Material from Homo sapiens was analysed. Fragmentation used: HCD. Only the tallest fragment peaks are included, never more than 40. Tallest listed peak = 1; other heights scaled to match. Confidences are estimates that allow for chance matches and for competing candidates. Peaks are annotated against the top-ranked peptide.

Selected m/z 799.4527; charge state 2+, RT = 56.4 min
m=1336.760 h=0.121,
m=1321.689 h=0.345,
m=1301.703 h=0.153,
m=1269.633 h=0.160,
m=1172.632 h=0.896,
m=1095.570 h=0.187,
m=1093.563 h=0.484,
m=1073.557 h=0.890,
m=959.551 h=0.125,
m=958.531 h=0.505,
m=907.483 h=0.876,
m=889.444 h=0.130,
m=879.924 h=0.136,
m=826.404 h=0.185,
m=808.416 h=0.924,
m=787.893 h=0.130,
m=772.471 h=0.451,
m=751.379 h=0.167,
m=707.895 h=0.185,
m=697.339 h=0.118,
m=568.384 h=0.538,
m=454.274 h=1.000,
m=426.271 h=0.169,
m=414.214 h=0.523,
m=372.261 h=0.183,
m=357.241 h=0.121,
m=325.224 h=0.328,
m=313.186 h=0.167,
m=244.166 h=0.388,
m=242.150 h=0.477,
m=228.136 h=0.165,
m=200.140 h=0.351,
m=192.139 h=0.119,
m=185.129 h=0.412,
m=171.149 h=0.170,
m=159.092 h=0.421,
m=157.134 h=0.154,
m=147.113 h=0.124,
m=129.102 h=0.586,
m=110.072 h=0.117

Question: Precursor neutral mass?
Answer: By the relation M = (m/z − 1.00728) × 2, M is 1596.891 Da.

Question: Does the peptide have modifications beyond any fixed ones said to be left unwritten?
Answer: No modifications to list.

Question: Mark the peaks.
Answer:
y1: 147.11
y2: 244.17
y3: 372.26
y5: 568.38
y7: 772.47
y9: 958.53
y10: 1073.56
y11: 1172.63
b2: 185.13
b4: 426.27
y1-H2O: 129.10
b8-H2O: 808.42
a2: 157.13
internal-QV-CO: 200.14
internal-QV: 228.14
internal-LQ: 242.15
internal-ALQ: 313.19
internal-PVK: 325.22

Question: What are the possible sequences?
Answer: LALQVDADGFPVKPK
Estimated confidence: confident, 99%

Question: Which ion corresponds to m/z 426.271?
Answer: Ion: b4. m/z: 426.271. Corresponds to the first 4 residues (LALQ), charge 1+.

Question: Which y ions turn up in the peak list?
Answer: y1, y2, y3, y5, y7, y9, y10 and y11.